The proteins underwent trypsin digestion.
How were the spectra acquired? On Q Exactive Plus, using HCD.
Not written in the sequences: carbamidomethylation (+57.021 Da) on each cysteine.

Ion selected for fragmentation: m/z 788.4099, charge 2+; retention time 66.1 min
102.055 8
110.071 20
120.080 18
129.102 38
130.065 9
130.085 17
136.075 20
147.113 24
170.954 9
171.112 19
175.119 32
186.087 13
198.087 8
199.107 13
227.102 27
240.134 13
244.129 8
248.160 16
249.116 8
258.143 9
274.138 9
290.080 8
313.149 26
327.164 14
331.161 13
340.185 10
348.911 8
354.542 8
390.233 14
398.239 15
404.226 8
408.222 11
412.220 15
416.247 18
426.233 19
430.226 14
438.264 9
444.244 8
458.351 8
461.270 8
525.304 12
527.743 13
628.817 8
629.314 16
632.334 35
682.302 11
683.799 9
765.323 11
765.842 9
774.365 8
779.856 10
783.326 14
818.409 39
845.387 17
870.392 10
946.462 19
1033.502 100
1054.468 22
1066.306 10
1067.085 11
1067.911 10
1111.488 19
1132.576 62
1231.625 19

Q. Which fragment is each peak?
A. y1 at 147.113; y2 at 248.160; y4 at 390.233; y5 at 461.270; y7 at 632.334; y8 at 818.409; y10 at 1033.502; y11 at 1132.576; b2 at 171.112; b3 at 258.143; b5 at 444.244; y1-18 at 129.102; y1-17 at 130.085; b3-18 at 240.134; b4-18 at 327.164; b5-18 at 426.233; b6-18 at 525.304; a5 at 416.247; int. NA at 186.087; int. AAT at 244.129; int. SSV at 274.138; int. GSSV at 331.161

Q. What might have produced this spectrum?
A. IGSSVVSQWGNAAATK
Probability: 99%
Alternatives: none found

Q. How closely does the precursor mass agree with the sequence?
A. The expected m/z is 788.4099, making the error 0.0 ppm.

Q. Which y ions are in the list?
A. y1, y2, y4, y5, y7, y8, y10 and y11.